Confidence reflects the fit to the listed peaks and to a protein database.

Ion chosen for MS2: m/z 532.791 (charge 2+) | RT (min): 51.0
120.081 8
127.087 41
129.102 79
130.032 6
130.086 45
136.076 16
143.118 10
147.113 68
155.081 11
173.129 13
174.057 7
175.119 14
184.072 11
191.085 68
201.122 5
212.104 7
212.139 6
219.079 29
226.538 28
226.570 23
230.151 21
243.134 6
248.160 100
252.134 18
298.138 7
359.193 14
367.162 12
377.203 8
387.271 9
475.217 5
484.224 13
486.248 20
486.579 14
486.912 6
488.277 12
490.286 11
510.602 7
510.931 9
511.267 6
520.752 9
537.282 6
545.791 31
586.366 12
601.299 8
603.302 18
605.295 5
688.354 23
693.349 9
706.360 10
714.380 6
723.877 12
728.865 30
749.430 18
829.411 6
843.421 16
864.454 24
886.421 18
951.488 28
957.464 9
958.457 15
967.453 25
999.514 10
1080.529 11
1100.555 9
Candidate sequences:
1. LSDYAQLVR [0.90]
PTMs: none; Chemical formula: C47H77N13O15; Calculated monoisotopic mass: 1063.5662 Da; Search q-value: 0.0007; Organism: Fervidobacterium pennivorans; Precursor neutral mass: 1063.567 Da
Interpreted peaks:
m/z 951.488: y8
m/z 864.454: y7
m/z 749.430: y6
m/z 136.076: imm. Y
m/z 175.119: y1
m/z 173.129: a2
m/z 586.366: y5
m/z 387.271: y3
m/z 298.138: b3-H2O
m/z 201.122: b2

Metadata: Sample source (organism): Fervidobacterium pennivorans DSM 9078. The sample: strain: DSM 9078; genome: CP003260. The digestion used trypsin. For these measurements the instrument was Orbitrap Exploris 480.